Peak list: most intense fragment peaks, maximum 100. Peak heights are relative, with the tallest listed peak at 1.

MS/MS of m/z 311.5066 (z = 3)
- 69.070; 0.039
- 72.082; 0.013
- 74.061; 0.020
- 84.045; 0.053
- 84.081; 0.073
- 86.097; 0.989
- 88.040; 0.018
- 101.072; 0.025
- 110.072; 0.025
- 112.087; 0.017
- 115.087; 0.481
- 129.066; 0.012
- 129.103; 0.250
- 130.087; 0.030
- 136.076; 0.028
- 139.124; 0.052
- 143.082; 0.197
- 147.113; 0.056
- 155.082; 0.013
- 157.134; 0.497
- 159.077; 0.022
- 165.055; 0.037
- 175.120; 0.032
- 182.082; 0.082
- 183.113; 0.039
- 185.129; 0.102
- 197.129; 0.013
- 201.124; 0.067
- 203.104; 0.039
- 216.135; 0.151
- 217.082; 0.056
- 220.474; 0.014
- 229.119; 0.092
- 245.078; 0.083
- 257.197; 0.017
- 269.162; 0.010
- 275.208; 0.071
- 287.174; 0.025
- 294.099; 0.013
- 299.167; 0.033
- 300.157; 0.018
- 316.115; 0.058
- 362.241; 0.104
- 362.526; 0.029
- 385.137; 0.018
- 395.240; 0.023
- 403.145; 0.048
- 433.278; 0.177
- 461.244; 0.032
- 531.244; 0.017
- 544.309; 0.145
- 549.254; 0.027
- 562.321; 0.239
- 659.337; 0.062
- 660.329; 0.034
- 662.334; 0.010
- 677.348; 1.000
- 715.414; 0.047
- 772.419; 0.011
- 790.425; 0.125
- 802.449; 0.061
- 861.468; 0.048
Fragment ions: 147.113 [y1], 74.061 [y1++], 275.208 [y2], 362.241 [y3], 433.278 [y4], 562.321 [y5], 677.348 [y6], 790.425 [y7], 861.468 [y8], 143.082 [b2], 129.103 [y1-H2O], 130.087 [y1-NH3], 257.197 [y2-H2O], 544.309 [y5-H2O], 659.337 [y6-H2O], 772.419 [y7-H2O], 115.087 [a2], 157.134 [int(AI-CO)], 159.077 [int(AS)], 185.129 [int(AI)], 201.124 [int(ID-CO)], 216.135 [int(SK)], 217.082 [int(DE-CO)], 229.119 [int(ID)], 245.078 [int(DE)], 269.162 [int(ASK-H2O)], 287.174 [int(ASK)], 300.157 [int(AID)], 316.115 [int(DEA)], 403.145 [int(DEAS)], 84.045 [Imm-E-H2O], 84.081 [Imm-K-NH3], 86.097 [Imm-L/I], 88.040 [Imm-D]
Assignment: AAIDEASKK [near certain, 99%]
Formula: C39H69N11O15 | Error: +0.5 ppm | Explained intensity: 87% | Backbone bonds with an ion: 8 of 8 | From protein: Apolipoprotein A-I (APOA1, P15497) | Organism: Bos taurus | Precursor neutral mass: 931.498 Da

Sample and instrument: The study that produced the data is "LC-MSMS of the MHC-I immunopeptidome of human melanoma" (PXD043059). The sample was prepared from Homo sapiens. Recorded for this sample: extract: MHC class I immunoprecipitated peptides. The peptides were not produced by a protease digestion step. Source instrument: orbitrap.